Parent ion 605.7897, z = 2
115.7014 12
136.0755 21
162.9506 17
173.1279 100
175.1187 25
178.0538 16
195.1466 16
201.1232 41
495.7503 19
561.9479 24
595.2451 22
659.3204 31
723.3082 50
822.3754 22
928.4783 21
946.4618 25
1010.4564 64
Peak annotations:
173.1279  a_2
175.1187  y_1
201.1232  b_2
595.2451  y_5
723.3082  y_6
822.3754  y_7
946.4618  y_9-CH4SO
1010.4564  y_9
Call: SISTVQTGM[+15.9949]DR
Confidence in the match: very strong
Chemical formula: C47H83N15O20S
Monoisotopic mass: 1209.5660 Da
Mass error: -0.9 ppm
Share of listed intensity explained: 66%
Observed mass: 1209.565 Da

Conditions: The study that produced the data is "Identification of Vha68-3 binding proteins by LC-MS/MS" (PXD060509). Organism(s): Drosophila melanogaster. Protein digestion was performed with trypsin. Data acquired on Orbitrap Fusion Lumos. Where isotope peaks gave a fragment's charge, it was converted to its singly charged m/z.